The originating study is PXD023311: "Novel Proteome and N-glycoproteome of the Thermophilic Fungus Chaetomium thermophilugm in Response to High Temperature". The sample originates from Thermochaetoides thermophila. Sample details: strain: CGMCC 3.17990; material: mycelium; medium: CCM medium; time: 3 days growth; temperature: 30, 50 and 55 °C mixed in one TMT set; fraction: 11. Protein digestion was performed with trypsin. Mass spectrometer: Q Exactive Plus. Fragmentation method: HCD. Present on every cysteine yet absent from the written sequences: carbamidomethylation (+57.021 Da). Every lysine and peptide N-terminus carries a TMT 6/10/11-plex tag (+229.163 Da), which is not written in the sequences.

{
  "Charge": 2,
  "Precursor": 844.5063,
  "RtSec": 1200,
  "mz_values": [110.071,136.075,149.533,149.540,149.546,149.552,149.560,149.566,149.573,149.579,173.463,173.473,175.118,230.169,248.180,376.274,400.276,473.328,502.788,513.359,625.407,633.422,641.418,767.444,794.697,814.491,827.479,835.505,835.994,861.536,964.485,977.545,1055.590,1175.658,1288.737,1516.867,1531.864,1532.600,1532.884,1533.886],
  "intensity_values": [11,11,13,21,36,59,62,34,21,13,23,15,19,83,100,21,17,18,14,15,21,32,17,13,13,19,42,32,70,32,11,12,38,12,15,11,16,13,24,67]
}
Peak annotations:
230.169  intact tag
835.994  parent-NH3²⁺
827.479  b6
1055.590  b8
861.536  y5
633.422  y3
835.505  parent-H2O²⁺
175.118  y1
400.276  b2
641.418  b4
1288.737  y9
513.359  b3
1175.658  y8
Sequence: GLLQADLDKTR
Confidence: very strong
Elemental formula: C68[13C]8H132N18[15N]2O22 | Precursor error: -3.2 ppm | From protein: Isochorismatase-like domain-containing protein (CTHT_0024050, G0S546) | Protein positions: 80-90 | Organism: Chaetomium thermophilum | Observed mass: 1686.998 Da